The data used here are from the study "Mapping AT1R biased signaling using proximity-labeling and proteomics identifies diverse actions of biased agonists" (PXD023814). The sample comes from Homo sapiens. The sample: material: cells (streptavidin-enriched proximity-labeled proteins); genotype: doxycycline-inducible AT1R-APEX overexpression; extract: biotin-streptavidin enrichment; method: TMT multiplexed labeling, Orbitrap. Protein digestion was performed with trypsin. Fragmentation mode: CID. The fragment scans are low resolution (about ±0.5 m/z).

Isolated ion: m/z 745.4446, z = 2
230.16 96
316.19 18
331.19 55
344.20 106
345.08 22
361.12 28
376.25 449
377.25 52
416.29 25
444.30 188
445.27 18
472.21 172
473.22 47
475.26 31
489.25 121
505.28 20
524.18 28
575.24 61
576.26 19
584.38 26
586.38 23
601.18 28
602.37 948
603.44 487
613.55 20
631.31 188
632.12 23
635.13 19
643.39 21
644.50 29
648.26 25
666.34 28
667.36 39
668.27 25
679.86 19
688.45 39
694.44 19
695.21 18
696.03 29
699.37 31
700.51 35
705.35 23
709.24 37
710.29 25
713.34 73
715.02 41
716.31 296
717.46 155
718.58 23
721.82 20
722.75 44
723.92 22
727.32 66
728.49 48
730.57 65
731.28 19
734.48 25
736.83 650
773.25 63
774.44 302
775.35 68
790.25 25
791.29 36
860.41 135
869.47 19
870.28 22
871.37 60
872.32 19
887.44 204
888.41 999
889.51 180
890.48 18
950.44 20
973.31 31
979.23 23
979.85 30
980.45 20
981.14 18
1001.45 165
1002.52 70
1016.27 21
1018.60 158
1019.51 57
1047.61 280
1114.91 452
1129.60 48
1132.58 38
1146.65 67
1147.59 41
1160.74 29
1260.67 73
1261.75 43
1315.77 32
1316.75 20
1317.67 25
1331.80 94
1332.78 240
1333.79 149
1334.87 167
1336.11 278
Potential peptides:
#1 [TMT6plex]-NQMLGDLIK[TMT6plex] [very strong]
Elemental formula: C60[13C]8H118N14[15N]2O18S
Precursor mass error: +0.4 ppm
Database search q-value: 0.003
Source protein: Pyruvate carboxylase, mitochondrial (PC, P11498)
Protein positions: 898-906
Taxon: Homo sapiens
Neutral mass: 1488.875 Da
Residues whose order the peaks leave open: none
Fragment annotation: 316.19 a1, 344.20 b1, 376.25 y1, 377.25 y1 isotope, 444.30 a2 or y6++, 472.21 b2, 473.22 b2 isotope, 489.25 y2, 575.24 a3, 584.38 y3-H2O, 586.38 b3-NH3, 602.37 y3, 603.44 y3 isotope, 716.31 b4, 717.46 y4, 718.58 y4 isotope, 736.83 prec-H2O++, 774.44 y5, 775.35 y5 isotope, 860.41 a6, 871.37 b6-NH3, 872.32 b6-NH3 isotope, 887.44 y6, 888.41 b6, 889.51 b6 isotope, 1001.45 b7, 1002.52 b7 isotope, 1018.60 y7, 1019.51 y7 isotope, 1129.60 y8-NH3, 1146.65 y8, 1147.59 y8 isotope